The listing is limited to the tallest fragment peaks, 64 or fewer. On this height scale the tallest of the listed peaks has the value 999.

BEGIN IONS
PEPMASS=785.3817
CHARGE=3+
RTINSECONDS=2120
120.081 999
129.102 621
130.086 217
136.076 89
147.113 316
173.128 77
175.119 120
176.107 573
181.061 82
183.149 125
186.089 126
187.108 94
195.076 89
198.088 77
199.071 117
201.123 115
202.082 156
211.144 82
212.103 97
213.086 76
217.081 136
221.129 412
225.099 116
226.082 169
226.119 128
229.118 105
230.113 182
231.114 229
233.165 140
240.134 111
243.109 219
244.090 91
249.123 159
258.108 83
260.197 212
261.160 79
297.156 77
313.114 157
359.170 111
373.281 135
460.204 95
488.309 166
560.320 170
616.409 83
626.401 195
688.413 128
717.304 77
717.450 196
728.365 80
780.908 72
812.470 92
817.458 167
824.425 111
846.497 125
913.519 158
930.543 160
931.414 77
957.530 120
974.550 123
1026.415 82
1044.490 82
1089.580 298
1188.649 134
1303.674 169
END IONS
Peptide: FTQNSESGSLDVDQETKDLLK - high
Calculated monoisotopic mass: 2353.1285 Da
Precursor mass error: -2.2 ppm
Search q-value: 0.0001
Cleavage: one end was not made by the enzyme
Order not shown by the fragments: F1-T2, Q3-E6, G8-L10
Fragment matches:
147.113  y(1) +K
260.197  y(2) +L
373.281  y(3) +L
488.309  y(4) +D
616.409  y(5) +K
717.450  y(6) +T
846.497  y(7) +E
974.550  y(8) +Q
1089.580  y(9) +D
1188.649  y(10) +V
1303.674  y(11) +D
780.908  y(14)++ +GSL
824.425  y(15)++ +S
249.123  b(2) +FT
129.102  y(1)-H2O
130.086  y(1)-NH3
957.530  y(8)-NH3
231.114  b(2)-H2O
359.170  b(3)-H2O
221.129  a(2)
173.128  int SL-CO
199.071  int SE-H2O
201.123  int SL
202.082  int NS
212.103  int TQ-H2O
217.081  int SE
229.118  int LD
230.113  int TQ
243.109  int QN
258.108  int QE
120.081  immonium F

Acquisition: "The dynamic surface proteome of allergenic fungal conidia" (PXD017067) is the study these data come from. Experimental condition: organism: Alternaria alternata; material: resting conidia. Protein cleavage by trypsin. Analysis was carried out on Q Exactive.